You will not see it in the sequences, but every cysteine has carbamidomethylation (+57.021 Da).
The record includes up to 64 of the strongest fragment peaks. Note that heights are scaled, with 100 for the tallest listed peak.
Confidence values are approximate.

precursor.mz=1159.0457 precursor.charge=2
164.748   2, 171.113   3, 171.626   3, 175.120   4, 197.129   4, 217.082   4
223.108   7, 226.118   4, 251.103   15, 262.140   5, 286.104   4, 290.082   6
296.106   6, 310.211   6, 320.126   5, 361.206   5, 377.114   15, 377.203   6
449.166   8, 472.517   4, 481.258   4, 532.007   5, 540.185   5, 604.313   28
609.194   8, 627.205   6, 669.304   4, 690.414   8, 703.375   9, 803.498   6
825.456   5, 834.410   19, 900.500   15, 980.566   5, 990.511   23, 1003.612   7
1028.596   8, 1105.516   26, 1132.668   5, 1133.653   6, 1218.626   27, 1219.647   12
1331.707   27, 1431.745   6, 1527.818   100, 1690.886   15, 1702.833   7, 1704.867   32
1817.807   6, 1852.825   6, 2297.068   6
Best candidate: SYSECYPVLLDGVMVGWVDK - high
Chemical formula: C105H157N23O32S2
Precursor error: -1.6 ppm
Explained intensity: 66%
Bond coverage: 12 of 19
Source protein: DNA-directed RNA polymerase I subunit RPA2 (POLR1B, Q9H9Y6)
Species: Homo sapiens
Precursor neutral mass: 2316.077 Da
Stretches of unproven order: S1-Y2, S3-C5, P7-V8, G12-V13, G16-W17, D19-K20
Peak identities: 197.129 is int(PV), 217.082 is int(SE), 223.108 is a2, 251.103 is b2, 262.140 is y2, 290.082 is int(EC), 310.211 is int(PVL), 320.126 is b3-18, 361.206 is y3, 377.114 is int(SEC), 449.166 is b4-18, 604.313 is y5, 609.194 is b5-18, 627.205 is b5, 703.375 is y6, 834.410 is y7, 990.511 is y9, 1105.516 is y10, 1218.626 is y11, 1331.707 is y12, 1527.818 is y14, 1690.886 is y15

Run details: This sample is of Homo sapiens origin. Recorded for this sample: run type: fraction series; strain: Hep3B; material: cells; health: hepatocellular carcinoma; method: Q Exactive, data-dependent LC-MS/MS; fraction: fraction 11. Precursors were fragmented using HCD.